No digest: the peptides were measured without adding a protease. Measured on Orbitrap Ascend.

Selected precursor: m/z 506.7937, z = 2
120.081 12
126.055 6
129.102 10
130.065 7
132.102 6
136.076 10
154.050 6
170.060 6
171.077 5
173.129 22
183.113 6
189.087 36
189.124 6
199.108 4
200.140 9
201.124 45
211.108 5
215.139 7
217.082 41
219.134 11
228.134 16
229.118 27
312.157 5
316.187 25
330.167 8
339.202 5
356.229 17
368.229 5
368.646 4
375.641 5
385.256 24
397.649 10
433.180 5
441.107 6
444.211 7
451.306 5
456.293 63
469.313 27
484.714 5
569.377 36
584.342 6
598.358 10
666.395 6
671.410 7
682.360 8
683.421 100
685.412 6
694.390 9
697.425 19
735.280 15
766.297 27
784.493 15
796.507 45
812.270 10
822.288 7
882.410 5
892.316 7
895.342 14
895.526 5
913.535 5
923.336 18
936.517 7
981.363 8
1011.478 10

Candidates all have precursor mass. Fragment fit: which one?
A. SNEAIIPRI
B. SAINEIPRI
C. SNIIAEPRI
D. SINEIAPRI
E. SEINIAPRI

Candidate E. Matched b and y ion counts: 2 for A, 2 for B, 2 for C, 6 for D and 9 for E.

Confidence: 99%
Peak identities: 132.102 (y_1); 189.087 (a_2); 200.140 (internal IN-28); 217.082 (b_2); 228.134 (internal IN); 312.157 (b_3-18); 330.167 (b_3); 368.229 (y_3-17); 385.256 (y_3); 444.211 (b_4); 456.293 (y_4); 569.377 (y_5); 666.395 (y_6-17); 683.421 (y_6); 796.507 (y_7)
Another precursor seems to contribute: VELNKIPTV (2+, m/z 506.81): 219.134 (y_2); 229.118 (b_2); 316.187 (y_3); 584.342 (b_5); 671.410 (y_6); 697.425 (b_6); 784.493 (y_7); 895.526 (b_8); 913.535 (y_8)